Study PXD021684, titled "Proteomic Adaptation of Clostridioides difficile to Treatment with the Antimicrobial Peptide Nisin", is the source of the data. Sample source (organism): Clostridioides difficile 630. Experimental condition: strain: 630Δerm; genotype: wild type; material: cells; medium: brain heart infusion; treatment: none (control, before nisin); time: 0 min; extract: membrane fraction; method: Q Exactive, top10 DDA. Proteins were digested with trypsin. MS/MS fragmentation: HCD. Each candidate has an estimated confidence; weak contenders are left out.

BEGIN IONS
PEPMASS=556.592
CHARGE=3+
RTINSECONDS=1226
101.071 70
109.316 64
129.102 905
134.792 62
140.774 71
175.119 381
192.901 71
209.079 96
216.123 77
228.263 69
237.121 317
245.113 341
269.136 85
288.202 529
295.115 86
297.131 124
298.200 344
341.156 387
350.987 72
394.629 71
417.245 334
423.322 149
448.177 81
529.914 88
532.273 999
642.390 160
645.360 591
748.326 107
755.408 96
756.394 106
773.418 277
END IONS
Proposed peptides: {"VKDEM[Oxidation]EM[Oxidation]QLDELR": "98%"}
Chemical formula: C67H114N18O27S2 | Backbone bonds with an ion: 7 of 12 | Species: Clostridioides difficile | Order not fixed by the main ion series: V1-E6
Identified fragments: 175.119 [y1], 288.202 [y2], 417.245 [y3], 532.273 [y4], 645.360 [y5], 773.418 [y6], 748.326 [b6], 448.177 [b7++], 755.408 [y6-H2O], 756.394 [y6-NH3], 101.071 [imm(Q)]